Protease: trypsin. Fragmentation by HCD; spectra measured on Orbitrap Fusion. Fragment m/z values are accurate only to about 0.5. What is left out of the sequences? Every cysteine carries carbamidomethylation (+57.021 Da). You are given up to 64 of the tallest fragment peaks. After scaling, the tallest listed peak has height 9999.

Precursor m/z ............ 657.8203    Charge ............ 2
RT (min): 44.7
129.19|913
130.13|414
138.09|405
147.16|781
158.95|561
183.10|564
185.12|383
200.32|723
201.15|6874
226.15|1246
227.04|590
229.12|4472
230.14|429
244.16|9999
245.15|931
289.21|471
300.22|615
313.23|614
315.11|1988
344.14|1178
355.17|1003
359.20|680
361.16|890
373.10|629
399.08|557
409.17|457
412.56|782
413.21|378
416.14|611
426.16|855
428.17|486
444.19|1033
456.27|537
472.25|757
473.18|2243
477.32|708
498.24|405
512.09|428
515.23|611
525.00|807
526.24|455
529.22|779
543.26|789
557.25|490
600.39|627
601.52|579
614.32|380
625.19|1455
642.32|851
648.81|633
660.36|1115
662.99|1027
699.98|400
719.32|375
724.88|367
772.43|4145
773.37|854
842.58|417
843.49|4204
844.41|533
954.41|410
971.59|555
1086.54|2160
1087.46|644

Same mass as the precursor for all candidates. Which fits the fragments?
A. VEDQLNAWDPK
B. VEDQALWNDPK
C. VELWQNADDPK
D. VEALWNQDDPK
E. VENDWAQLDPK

Candidate B, VEDQALWNDPK.

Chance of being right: 0.99
Annotation: y1 = 147.16, y2 = 244.16, y3 = 359.20, y4 = 473.18, y6 = 772.43, y7 = 843.49, y8 = 971.59, y9 = 1086.54, b2 = 229.12, b3 = 344.14, b4 = 472.25, b5 = 543.26, y1-H2O = 129.19, y2-H2O = 226.15, y4-NH3 = 456.27, y5-NH3 = 642.32, y8-NH3 = 954.41, a2 = 201.15, a4 = 444.19, a5 = 515.23, parent-H2O(2+) = 648.81, y6 iso1 = 773.37, y7 iso1 = 844.41, y9 iso1 = 1087.46